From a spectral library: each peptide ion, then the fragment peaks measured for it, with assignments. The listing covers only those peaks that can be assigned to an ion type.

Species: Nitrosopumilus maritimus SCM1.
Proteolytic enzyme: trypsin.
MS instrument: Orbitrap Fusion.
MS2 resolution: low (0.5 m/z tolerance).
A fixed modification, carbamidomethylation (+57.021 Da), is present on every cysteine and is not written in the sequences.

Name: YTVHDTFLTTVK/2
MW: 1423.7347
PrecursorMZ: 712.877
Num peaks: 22
129.09 62 y_1-H2O
147.18 95 y_1
237.21 44 a_2
246.21 37 y_2
247.13 48 b_2-H2O
265.13 26 b_2
346.18 31 b_3-H2O
347.24 25 y_3
448.30 32 y_4
501.29 30 b_4
531.33 100 y_9++
580.85 52 y_10++
631.37 29 y_11++
703.93 58 precursor-H2O++
809.54 47 y_7
864.48 43 b_7
924.54 86 y_8
925.52 47 y_8 M+1
1061.62 90 y_9
1062.59 45 y_9 M+1
1143.62 24 y_10-NH3
1160.72 28 y_10
Est. probability: 99%